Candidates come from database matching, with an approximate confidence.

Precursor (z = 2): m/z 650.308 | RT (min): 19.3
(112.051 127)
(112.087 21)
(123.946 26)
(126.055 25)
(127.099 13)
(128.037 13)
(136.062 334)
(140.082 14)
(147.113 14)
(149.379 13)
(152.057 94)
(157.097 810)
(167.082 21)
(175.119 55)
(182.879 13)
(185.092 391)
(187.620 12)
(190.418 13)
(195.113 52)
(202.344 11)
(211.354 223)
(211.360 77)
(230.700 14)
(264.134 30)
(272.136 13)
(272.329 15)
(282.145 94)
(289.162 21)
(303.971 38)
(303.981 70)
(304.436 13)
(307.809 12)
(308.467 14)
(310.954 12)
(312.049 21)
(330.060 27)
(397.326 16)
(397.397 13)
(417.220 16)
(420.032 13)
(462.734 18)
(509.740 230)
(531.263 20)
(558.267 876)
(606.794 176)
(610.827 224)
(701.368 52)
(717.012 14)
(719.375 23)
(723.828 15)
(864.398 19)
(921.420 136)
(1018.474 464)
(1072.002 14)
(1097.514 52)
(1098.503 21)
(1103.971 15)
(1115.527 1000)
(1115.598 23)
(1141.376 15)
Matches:
* SPPPGM[Dioxidation]GLNQNR (90%)
Elemental formula: C52H86N18O19S; Calculated mass: 1298.6037 Da; Backbone bonds with an ion: 10 of 11; Protein match: Splicing factor, proline- and glutamine-rich (Sfpq, Q8VIJ6); Position in protein: 33-44; Neutral mass: 1298.601 Da; Stretches of unproven order: G7-L8
Fragment matches: 112.087: imm R-NH3, 157.097: a2, 167.082: b2-H2O, 175.119: y1, 185.092: b2, 195.113: internal PP, 264.134: b3-H2O, 272.136: y2-NH3, 282.145: b3, 289.162: y2, 417.220: y3, 509.740: y9^2, 531.263: y4, 558.267: y10^2, 606.794: y11^2, 701.368: y6, 864.398: y7, 921.420: y8, 1018.474: y9, 1098.503: y10-NH3, 1115.527: y10

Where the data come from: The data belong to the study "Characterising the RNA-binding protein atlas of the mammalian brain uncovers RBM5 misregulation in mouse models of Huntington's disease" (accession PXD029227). The analysed material came from Mus musculus. Conditions of this sample: material: brain hemisphere dissociated cells; genotype: wild type (R6/2 littermate); treatment: UV cross-linked (254 nm); extract: oligo(dT) pull-down of RNA-bound peptides; method: Q Exactive HF, C18 nanoLC, DDA. The sample was digested using trypsin. Fragmentation = HCD.